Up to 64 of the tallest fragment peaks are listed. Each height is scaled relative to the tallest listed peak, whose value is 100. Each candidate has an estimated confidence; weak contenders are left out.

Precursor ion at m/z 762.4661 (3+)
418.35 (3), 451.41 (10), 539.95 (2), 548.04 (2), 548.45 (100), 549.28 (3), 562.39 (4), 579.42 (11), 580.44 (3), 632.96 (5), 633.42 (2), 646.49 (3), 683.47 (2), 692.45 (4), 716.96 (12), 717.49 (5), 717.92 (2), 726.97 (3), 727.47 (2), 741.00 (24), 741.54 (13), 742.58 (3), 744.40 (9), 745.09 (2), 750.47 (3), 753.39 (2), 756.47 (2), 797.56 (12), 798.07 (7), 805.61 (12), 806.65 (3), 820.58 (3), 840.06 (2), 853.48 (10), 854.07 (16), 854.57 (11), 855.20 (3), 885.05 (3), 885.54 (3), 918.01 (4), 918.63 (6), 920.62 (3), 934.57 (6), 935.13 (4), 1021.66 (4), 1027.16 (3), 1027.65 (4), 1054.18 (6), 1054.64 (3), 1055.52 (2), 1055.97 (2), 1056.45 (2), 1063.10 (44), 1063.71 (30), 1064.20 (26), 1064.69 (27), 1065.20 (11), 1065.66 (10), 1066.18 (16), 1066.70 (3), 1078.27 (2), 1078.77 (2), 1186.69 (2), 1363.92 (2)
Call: (tmtpro)-LVEK(tmtpro)GETDLIQK(tmtpro)
How sure: 99%
Could also be: -
Modified residues: a TMTpro tag on the N-terminus, a TMTpro tag on K4 and a TMTpro tag on K12
Theoretical neutral mass: 2284.3824 Da
Precursor mass error: -2.6 ppm
Explained intensity: 24%
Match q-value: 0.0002
From protein: Leucine-rich PPR motif-containing protein, mitochondrial (LRPPRC, P42704)
Species: Homo sapiens
Measured neutral mass: 2284.376 Da
Residues the ladder does not order: G5-E6
Ion assignments: 741.00 = b8++ | 854.07 = b10++ | 797.56 = b9++ | 805.61 = y4 | 579.42 = y2 | 451.41 = y1 | 934.57 = y11++ | 632.96 = b6++ | 1021.66 = y6 | 562.39 = y2-NH3 | 692.45 = y3 | 580.44 = y2 iso1 | 418.35 = b1 | 820.58 = y9++ | 806.65 = y4 iso1 | 885.05 = y10++ | 920.62 = y5 | 646.49 = b3 | 683.47 = b7++ | 539.95 = b4++ | 1078.77 = b4

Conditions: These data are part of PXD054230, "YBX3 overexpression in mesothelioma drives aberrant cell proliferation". The material is from Homo sapiens. Sample conditions: material: cultured cells; extract: OOPS interface (RNA-bound proteins); mixed conditions: mesothelioma patient-derived cell lines 7T, 8T, 13T and healthy primary control cells. Digestion protease: trypsin. Instrument used: Orbitrap Fusion Lumos. Fragmentation used: CID. Expect fragment mass errors of up to 0.5 m/z.